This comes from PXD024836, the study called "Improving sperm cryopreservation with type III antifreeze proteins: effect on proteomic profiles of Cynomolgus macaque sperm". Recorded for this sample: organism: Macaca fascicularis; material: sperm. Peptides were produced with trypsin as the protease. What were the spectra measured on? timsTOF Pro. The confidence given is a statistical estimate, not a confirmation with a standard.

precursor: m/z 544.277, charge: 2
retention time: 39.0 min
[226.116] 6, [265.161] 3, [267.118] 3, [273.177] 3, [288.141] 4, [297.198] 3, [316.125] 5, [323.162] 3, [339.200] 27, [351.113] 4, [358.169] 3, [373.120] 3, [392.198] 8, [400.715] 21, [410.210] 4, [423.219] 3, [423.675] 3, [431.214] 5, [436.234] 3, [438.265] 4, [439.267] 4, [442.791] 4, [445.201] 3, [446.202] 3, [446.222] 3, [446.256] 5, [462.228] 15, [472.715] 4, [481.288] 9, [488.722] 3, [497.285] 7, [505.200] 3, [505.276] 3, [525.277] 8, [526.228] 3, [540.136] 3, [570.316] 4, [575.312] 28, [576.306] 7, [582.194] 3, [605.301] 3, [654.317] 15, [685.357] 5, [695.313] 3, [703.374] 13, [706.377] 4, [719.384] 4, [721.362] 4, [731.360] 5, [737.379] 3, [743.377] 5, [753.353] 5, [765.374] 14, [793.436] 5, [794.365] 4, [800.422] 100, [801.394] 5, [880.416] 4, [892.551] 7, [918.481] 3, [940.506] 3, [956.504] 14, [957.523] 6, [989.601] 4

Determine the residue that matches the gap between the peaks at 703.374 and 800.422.
Gap: 97.048 | Match: proline (P) | Residue mass: 97.053

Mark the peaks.
226.116	internal-PQ
288.141	b3
316.125	internal-WE
339.200	internal-PQI
392.198	y6-NH3++
400.715	y6++
438.265	internal-VPQI
445.201	y3-NH3
462.228	y3
525.277	internal-PQIW
575.312	y4
654.317	internal-PQIWE
685.357	y5-H2O
703.374	y5
800.422	y6
956.504	y8

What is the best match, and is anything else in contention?
MGVPQIWEK (very high, 99%)

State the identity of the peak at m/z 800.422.
At m/z 800.422: y6, corresponding to the last 6 residues (PQIWEK), charge 1+.

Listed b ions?
b3.

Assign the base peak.
The peak at m/z 800.422 is assigned to y6, which represents the last 6 residues (PQIWEK), charge 1+.